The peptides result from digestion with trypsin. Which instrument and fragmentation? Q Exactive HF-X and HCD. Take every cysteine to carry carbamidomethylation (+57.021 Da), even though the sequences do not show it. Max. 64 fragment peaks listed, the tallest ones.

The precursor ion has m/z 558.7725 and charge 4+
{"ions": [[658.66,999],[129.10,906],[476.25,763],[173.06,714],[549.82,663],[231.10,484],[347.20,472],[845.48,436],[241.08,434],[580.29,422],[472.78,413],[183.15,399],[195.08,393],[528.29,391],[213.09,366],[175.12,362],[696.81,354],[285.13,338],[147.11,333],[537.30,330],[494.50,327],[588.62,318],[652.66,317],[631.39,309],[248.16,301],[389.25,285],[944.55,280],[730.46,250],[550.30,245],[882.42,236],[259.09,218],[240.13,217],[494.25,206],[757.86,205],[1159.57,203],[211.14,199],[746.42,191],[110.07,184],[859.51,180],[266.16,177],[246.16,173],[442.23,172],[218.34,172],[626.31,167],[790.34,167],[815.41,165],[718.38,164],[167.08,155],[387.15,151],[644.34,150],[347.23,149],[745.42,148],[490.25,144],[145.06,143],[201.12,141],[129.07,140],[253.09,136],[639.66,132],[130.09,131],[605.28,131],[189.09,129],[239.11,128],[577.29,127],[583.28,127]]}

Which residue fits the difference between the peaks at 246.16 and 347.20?
A residue mass of 101.05, that of threonine (T), matches the observed gap of 101.04.

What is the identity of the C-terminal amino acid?
R (arginine).

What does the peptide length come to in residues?
Its length is 18 residues.

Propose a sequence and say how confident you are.
1) EEPLSHDHKPTNEK[GG]ETAR (almost certain)

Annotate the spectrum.
ion	m/z
immonium H	110.07
y1	175.12
a2	231.10
y5^3	240.13
b2-H2O	241.08
y2	246.16
b2	259.09
y3	347.20
y4	476.25
y16^4	494.25
y16^4 13C	494.50
y9^2	580.29
y14^3	588.62
y15^3	626.31
y10^2	644.34
y16^3	658.66
y5	718.38
b7-H2O	790.34
y14^2	882.42
y9	1159.57